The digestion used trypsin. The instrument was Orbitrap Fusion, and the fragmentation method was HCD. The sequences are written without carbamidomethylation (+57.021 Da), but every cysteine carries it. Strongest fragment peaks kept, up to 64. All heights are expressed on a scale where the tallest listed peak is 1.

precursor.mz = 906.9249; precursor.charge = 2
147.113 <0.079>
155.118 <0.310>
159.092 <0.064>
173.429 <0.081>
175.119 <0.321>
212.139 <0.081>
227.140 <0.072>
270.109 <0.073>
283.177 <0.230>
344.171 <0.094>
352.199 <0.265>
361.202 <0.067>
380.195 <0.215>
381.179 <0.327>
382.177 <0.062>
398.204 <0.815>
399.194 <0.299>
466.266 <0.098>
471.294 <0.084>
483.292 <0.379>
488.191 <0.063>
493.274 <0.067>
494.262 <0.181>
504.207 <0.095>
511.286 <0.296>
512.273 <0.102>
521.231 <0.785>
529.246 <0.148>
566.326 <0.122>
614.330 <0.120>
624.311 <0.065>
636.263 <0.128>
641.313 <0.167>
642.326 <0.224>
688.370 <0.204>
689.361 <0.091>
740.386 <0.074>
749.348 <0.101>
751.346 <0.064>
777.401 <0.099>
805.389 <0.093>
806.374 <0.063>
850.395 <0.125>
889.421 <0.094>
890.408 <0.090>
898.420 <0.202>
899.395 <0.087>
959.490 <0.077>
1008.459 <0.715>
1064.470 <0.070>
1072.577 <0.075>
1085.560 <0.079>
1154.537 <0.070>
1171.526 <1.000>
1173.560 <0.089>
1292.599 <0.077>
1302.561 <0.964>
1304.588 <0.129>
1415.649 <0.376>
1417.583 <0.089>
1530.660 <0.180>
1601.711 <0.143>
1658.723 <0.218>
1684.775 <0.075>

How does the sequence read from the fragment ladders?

The neutral mass of the precursor (m/z 906.9249, 2+) is 1811.835 Da.

The y series is read from the C-terminus and starts from water plus a proton (19.018):
y1 175.119: +156.101 = R
y2 361.202: +186.083 = W
y3 521.231: +160.029 = C(+57.02)
y4 636.263: +115.032 = D
y5 749.348: +113.085 = L/I
y6 850.395: +101.047 = T
y8 1008.459: +158.064 = a gap that may be A + S, or G + T (this step gives no order)
y9 1171.526: +163.067 = Y
y10 1302.561: +131.035 = M
y11 1415.649: +113.088 = L/I
y12 1530.660: +115.011 = D
y13 1601.711: +71.051 = A
y14 1658.723: +57.012 = G
Whole peptide (MH+) minus the last y ion: 154.12 = K with the terminal +26.02

With a proton (1.007) as the starting point, the b ladder from the N-terminus reads:
b1 155.118: +154.111 = K with the terminal +26.02
b2 212.139: +57.021 = G
b3 283.177: +71.038 = A
b4 398.204: +115.027 = D
b5 511.286: +113.082 = L/I
b6 642.326: +131.040 = M
b7 805.389: +163.063 = Y
b? 1292.599: +487.210 = residues not identified by this step
From the last b ion to the whole peptide (MH+ - H2O): 502.23 = residues not identified by this step

Reading, N- to C-terminus: (+26)-KGADLMY<gap 158.064>TLDCWR (unresolved stretches are given as masses). Leu and Ile weigh the same, so both are written L.

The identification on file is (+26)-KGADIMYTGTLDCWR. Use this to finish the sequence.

- TG: calculated 158.069, observed 158.064
Its calculated mass is 1811.833 Da, and the precursor gives 1811.835.

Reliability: highly likely, 90%
Matched peaks:
b1: 155.118
W immonium: 159.092
y1: 175.119
b2: 212.139
b3: 283.177
y2-NH3: 344.171
y2: 361.202
b4-H2O: 380.195
b4-NH3: 381.179
b4: 398.204
a5: 483.292
b5-H2O: 493.274
b5-NH3: 494.262
y3-NH3: 504.207
b5: 511.286
y3: 521.231
a6: 614.330
b6-H2O: 624.311
y4: 636.263
b6: 642.326
y5: 749.348
a7: 777.401
b7: 805.389
y6: 850.395
b8-NH3: 889.421
parent-NH3^2+: 898.420
y8: 1008.459
y9: 1171.526
b12: 1292.599
y10: 1302.561
y11: 1415.649
y12: 1530.660
y13: 1601.711
y14: 1658.723